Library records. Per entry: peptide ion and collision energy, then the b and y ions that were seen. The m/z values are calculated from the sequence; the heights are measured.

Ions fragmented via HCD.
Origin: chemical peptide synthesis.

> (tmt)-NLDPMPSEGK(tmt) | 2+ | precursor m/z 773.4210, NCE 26
peak 344.213 100 [b1]
peak 373.716 10 [y5^2]
peak 376.276 40 [y1]
peak 433.297 110 [y2]
peak 457.297 120 [b2]
peak 562.340 20 [y3]
peak 572.324 999 [b3]
peak 649.372 10 [y4]
peak 669.377 20 [b4]
peak 746.425 280 [y5]
peak 800.417 140 [b5]
peak 877.465 20 [y6]
peak 974.518 889 [y7]
peak 984.502 10 [b7]
peak 1089.545 100 [y8]
peak 1113.545 50 [b8]
peak 1170.566 10 [b9]
peak 1202.629 40 [y9]

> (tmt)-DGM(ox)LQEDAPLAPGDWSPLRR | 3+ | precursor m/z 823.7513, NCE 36
peak 175.119 407 [y1]
peak 271.182 123 [y4^2]
peak 314.698 74 [y5^2]
peak 331.220 25 [y2]
peak 345.197 148 [b1]
peak 402.219 62 [b2]
peak 407.738 999 [y6^2]
peak 465.251 37 [y7^2]
peak 541.357 74 [y4]
peak 542.288 358 [y9^2]
peak 549.254 247 [b3]
peak 577.807 148 [y10^2]
peak 628.389 62 [y5]
peak 634.349 74 [y11^2]
peak 662.338 173 [b4]
peak 682.875 197 [y12^2]
peak 718.394 987 [y13^2]
peak 775.907 62 [y14^2]
peak 790.397 111 [b5]
peak 814.468 259 [y6]
peak 840.429 12 [y15^2]
peak 904.458 12 [y16^2]
peak 919.439 49 [b6]
peak 961.000 37 [y17^2]
peak 986.517 49 [y8]
peak 1034.466 296 [b7]
peak 1083.569 308 [y9]
peak 1105.503 271 [b8]
peak 1148.068 25 [b19^2]
peak 1154.607 62 [y10]
peak 1267.691 37 [y11]
peak 1315.640 25 [b10]
peak 1364.743 37 [y12]
peak 1386.677 37 [b11]
peak 1435.781 25 [y13]

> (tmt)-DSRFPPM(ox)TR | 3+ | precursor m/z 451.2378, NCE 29
peak 175.119 296 [y1]
peak 294.669 407 [b3^2]
peak 309.157 74 [y5^2]
peak 345.197 999 [b1]
peak 368.203 185 [b4^2]
peak 416.729 37 [b5^2]
peak 423.202 74 [y3]
peak 432.229 37 [b2]
peak 504.258 740 [y8^2]
peak 520.255 74 [y4]
peak 538.773 37 [b7^2]
peak 589.297 37 [b8^2]
peak 617.308 111 [y5]
peak 764.376 37 [y6]

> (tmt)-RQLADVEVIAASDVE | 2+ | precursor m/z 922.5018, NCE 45
peak 148.060 70 [y1]
peak 247.129 50 [y2]
peak 386.271 70 [b1]
peak 514.330 30 [b2]
peak 521.298 999 [b7^2]
peak 570.832 230 [b8^2]
peak 627.374 50 [b9^2]
peak 662.893 30 [b10^2]
peak 698.451 30 [b4]
peak 813.478 340 [b5]
peak 912.546 50 [b6]
peak 1041.589 320 [b7]
peak 1140.657 60 [b8]

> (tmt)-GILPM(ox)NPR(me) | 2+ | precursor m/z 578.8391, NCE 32
peak 189.135 130 [y1]
peak 286.187 200 [y2]
peak 287.192 170 [b1]
peak 400.230 50 [y3]
peak 400.276 509 [b2]
peak 513.360 999 [b3]
peak 610.413 40 [b4]
peak 644.318 290 [y5]
peak 757.448 190 [b5]
peak 871.491 290 [b6]
peak 968.544 30 [b7]

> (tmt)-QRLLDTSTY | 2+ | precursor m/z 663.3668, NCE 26
peak 182.081 80 [y1]
peak 283.129 130 [y2]
peak 358.229 20 [b1]
peak 370.161 20 [y3]
peak 370.753 60 [b4^2]
peak 428.266 999 [b5^2]
peak 471.209 10 [y4]
peak 478.790 100 [b6^2]
peak 514.330 10 [b2]
peak 522.306 180 [b7^2]
peak 572.830 509 [b8^2]
peak 740.498 40 [b4]
peak 855.525 80 [b5]
peak 956.573 50 [b6]
peak 968.505 30 [y8]
peak 1043.605 90 [b7]
peak 1144.652 50 [b8]